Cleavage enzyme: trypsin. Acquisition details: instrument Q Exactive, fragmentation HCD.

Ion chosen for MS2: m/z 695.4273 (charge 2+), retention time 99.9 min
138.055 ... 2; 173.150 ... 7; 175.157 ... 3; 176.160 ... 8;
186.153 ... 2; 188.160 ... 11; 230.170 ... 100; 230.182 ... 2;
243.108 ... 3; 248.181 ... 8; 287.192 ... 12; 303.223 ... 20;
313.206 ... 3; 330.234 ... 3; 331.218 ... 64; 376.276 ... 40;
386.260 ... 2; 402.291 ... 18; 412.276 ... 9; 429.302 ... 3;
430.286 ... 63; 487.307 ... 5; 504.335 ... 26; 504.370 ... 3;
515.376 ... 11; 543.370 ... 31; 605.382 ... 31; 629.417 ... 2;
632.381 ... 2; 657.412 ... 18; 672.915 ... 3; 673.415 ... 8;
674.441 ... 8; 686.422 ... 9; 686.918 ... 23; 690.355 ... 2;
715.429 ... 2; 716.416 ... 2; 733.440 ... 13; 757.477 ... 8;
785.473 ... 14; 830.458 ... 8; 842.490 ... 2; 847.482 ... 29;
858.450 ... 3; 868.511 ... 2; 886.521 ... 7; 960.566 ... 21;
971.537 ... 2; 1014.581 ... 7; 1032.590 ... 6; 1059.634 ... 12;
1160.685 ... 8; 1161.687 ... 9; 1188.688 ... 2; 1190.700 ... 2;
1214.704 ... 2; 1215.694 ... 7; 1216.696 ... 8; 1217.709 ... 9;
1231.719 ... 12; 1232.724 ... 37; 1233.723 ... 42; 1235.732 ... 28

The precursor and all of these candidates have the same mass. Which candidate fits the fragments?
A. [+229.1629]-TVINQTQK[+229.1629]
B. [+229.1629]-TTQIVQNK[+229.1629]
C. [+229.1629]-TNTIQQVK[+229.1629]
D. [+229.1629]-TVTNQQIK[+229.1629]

Answer: A
b and y ions matched: 14 for A, 5 for B, 4 for C and 6 for D.

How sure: 99%
Assignments: 376.276 = y1, 504.335 = y2, 605.382 = y3, 733.440 = y4, 847.482 = y5, 960.566 = y6, 1059.634 = y7, 331.218 = b1, 430.286 = b2, 543.370 = b3, 657.412 = b4, 785.473 = b5, 886.521 = b6, 1014.581 = b7, 487.307 = y2-NH3, 715.429 = y4-H2O, 716.416 = y4-NH3, 830.458 = y5-NH3, 412.276 = b2-H2O, 868.511 = b6-H2O, 303.223 = a1, 402.291 = a2, 515.376 = a3, 629.417 = a4, 757.477 = a5, 686.422 = precursor-H2O²⁺, 686.918 = precursor-NH3²⁺, 243.108 = NQ internal, 230.170 = intact tag